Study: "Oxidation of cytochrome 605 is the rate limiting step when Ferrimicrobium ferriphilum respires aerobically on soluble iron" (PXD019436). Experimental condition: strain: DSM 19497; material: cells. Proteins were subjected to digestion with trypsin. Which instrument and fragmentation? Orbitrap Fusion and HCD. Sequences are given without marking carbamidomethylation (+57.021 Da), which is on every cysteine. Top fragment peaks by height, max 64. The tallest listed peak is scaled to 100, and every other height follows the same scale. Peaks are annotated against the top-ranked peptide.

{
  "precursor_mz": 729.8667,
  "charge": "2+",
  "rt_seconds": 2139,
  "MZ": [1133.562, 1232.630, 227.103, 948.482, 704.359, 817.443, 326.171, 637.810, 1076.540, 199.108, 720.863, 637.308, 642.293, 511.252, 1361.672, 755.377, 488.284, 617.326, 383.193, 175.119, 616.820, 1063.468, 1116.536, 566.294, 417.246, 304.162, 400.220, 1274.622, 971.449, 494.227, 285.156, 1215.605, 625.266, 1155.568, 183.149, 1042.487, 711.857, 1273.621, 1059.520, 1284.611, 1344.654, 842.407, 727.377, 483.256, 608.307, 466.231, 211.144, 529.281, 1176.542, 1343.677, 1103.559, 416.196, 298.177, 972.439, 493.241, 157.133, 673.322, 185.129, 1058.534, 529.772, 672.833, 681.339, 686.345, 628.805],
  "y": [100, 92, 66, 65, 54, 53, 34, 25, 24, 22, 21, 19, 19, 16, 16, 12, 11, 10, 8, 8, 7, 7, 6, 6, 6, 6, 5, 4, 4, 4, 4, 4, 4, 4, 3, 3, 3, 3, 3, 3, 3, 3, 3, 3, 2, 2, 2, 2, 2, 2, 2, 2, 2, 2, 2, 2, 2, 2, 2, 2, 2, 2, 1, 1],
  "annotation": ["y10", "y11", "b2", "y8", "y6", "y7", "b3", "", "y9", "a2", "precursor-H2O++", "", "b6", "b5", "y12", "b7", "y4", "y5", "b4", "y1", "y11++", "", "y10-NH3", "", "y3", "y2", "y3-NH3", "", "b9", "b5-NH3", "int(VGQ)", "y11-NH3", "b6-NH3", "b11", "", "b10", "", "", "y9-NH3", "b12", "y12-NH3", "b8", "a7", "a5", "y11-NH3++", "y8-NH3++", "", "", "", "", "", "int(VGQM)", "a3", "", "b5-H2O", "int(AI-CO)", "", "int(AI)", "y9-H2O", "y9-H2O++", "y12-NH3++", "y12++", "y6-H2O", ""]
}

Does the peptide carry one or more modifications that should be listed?
The answer is no.

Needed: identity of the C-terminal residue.
Arginine, R.

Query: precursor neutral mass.
The expression (m/z − 1.00728) × 2 evaluates to 1457.719 Da.

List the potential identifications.
PEVGQMISEAIER
Confidence: confident, 99%
Lower-ranked matches: none found

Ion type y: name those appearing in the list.
y1, y2, y3, y4, y5, y6, y7, y8, y9, y10, y11 and y12.